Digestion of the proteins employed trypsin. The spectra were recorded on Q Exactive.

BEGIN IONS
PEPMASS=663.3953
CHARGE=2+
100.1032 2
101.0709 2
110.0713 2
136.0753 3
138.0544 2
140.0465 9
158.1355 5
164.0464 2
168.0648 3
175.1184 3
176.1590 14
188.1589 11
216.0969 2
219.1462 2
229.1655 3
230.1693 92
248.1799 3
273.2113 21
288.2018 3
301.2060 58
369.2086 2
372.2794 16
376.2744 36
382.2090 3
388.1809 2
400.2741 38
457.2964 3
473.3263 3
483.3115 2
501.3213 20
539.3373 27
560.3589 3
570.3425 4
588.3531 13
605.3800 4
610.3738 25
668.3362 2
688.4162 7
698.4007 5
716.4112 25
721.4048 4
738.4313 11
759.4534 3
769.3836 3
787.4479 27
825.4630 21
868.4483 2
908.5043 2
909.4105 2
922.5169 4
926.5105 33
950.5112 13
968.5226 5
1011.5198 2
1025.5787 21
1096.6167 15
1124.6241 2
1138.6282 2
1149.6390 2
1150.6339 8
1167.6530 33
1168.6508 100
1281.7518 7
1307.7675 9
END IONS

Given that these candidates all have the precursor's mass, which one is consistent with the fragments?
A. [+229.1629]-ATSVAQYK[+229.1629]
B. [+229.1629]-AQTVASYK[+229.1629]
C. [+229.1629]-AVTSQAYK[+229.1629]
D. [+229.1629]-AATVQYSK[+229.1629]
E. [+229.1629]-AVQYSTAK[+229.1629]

Chosen: C ([+229.1629]-AVTSQAYK[+229.1629]).

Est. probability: 99%
Ion assignments: 376.2744 y(1); 539.3373 y(2); 610.3738 y(3); 738.4313 y(4); 825.4630 y(5); 926.5105 y(6); 1025.5787 y(7); 301.2060 b(1); 400.2741 b(2); 501.3213 b(3); 588.3531 b(4); 716.4112 b(5); 787.4479 b(6); 950.5112 b(7); 721.4048 y(4)-NH3; 908.5043 y(6)-H2O; 483.3115 b(3)-H2O; 570.3425 b(4)-H2O; 698.4007 b(5)-H2O; 273.2113 a(1); 372.2794 a(2); 473.3263 a(3); 560.3589 a(4); 688.4162 a(5); 759.4534 a(6); 922.5169 a(7); 216.0969 int(SQ); 388.1809 int(TSQA); 101.0709 immonium Q; 136.0753 immonium Y; 230.1693 whole tag